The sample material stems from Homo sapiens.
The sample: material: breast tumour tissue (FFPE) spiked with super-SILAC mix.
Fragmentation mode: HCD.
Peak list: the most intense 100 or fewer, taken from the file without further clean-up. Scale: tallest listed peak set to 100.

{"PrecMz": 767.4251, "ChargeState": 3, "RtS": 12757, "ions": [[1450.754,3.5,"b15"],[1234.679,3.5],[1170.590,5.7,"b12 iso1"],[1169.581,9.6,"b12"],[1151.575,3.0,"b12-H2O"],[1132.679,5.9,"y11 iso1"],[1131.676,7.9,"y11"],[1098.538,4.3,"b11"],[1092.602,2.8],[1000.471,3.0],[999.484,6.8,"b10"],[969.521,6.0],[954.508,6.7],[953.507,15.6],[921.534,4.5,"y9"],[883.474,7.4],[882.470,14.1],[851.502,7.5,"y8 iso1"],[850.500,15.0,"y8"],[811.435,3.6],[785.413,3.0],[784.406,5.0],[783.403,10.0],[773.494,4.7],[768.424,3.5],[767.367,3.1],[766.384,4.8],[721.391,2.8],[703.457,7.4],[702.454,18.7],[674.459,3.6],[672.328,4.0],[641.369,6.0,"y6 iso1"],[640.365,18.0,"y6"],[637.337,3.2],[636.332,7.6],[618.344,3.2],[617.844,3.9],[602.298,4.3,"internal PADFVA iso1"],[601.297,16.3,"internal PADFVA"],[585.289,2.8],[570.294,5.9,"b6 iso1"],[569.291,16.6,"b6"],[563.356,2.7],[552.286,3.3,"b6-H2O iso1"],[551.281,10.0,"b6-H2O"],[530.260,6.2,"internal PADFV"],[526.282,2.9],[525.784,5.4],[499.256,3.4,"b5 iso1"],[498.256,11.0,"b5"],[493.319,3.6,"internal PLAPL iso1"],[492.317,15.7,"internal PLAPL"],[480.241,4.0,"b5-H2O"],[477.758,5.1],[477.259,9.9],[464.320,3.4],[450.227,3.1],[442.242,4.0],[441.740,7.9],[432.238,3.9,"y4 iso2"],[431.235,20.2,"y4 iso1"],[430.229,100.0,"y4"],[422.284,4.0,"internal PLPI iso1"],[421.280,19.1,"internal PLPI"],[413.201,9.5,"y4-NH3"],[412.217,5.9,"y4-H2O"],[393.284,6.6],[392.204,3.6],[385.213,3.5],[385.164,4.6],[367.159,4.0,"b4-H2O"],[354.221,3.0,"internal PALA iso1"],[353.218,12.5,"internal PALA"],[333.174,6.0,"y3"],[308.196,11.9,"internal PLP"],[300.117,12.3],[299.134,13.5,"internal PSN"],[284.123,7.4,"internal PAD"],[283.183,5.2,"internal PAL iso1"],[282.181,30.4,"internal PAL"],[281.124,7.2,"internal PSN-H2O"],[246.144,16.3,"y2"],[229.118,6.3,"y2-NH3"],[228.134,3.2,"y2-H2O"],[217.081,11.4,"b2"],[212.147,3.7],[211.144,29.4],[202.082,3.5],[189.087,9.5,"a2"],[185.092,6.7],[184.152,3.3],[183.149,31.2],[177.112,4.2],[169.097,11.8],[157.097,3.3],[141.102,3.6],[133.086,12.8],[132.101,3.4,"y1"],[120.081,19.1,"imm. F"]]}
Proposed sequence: SEPALAPADFVAPLAPLPIPSNL
Est. probability: 99%
Modifications: none
Elemental formula: C108H170N24O31
Matched intensity: 61%
Observed mass: 2299.253 Da